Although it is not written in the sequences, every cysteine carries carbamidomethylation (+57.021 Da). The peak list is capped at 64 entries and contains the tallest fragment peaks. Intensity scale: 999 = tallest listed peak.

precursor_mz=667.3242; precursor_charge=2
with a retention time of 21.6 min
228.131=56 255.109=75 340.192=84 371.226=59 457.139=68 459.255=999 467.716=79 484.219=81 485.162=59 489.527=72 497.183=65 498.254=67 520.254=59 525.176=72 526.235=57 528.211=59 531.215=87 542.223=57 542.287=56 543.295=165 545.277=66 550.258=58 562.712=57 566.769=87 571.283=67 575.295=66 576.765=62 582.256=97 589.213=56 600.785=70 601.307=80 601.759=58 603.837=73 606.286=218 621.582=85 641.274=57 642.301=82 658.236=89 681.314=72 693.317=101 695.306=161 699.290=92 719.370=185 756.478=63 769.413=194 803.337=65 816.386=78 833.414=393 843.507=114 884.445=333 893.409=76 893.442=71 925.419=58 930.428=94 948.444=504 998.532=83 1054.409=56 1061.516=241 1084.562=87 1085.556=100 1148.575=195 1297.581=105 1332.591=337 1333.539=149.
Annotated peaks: y4 459.26, y8 948.44, y7 833.41, y8-CH4SO 884.45, y9 1061.52, y5 606.29, y10 1148.58, y7-CH4SO 769.41, y6 719.37, y10-CH4SO+i 1085.56, y8-H2O 930.43, y10-CH4SO 1084.56, y7-NH3 816.39, b3-H2O 255.11, y5-CH4SO 542.29
Peptide matches:
1. GQSIDNIM(ox)PSQK [confident]
Error: -0.4 ppm; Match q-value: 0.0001; Neutral mass: 1332.634 Da; Order not fixed by the main ion series: G1-Q2, P9-K12

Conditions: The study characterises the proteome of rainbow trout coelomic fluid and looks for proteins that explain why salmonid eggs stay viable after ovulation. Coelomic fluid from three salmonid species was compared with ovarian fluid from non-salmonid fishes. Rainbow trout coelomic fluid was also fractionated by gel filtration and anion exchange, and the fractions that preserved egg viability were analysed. The protease used was trypsin. The mass spectrometer used for acquisition was timsTOF Pro.